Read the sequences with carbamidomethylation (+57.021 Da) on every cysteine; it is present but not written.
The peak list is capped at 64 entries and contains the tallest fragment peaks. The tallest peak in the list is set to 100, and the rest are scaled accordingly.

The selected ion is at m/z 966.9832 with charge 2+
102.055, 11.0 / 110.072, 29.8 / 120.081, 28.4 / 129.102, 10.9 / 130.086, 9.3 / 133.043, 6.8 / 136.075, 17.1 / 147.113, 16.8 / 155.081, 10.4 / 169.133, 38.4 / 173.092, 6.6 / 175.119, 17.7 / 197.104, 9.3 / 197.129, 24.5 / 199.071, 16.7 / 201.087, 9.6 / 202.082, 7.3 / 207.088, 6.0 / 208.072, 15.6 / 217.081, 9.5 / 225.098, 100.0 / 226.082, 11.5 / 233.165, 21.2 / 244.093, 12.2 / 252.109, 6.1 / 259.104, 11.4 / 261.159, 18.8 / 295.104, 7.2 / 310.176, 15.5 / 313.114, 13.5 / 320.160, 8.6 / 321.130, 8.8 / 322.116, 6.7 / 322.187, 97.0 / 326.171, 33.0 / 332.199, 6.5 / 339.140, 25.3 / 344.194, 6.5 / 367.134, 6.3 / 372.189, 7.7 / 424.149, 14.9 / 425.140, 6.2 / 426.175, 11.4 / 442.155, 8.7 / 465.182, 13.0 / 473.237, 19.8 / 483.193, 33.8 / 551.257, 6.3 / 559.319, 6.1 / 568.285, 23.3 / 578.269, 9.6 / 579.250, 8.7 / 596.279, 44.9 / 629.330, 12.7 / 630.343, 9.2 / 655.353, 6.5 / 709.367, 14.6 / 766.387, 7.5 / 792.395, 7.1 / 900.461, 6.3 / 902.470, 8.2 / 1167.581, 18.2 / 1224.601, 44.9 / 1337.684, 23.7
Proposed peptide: SHNSGIIGPSAASFVADFR
Match confidence: near certain
Mods: none; Share of listed intensity explained: 57%; Backbone bonds with an ion: 9 of 18; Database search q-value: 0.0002; Neutral mass: 1931.952 Da; Residues whose order the peaks leave open: S1-H2, P9-D17
Fragment ions:
225.098	b2
322.187	y2
596.279	b6
1224.601	y12
483.193	b5
110.072	immonium H
120.081	immonium F
339.140	b3
1337.684	y13
568.285	a6
1167.581	y11
175.119	y1
709.367	b7
465.182	b5-18
426.175	b4
259.104	int. NSG
155.081	int. GP
578.269	b6-18
197.104	a2
321.130	b3-18
579.250	b6-17
372.189	int. NSGI
766.387	b8
202.082	int. NS
322.116	b3-17
252.109	int. HN
207.088	b2-18

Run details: Peptides were generated by digestion with trypsin. Instrument used: Q Exactive HF. Fragmentation used: HCD.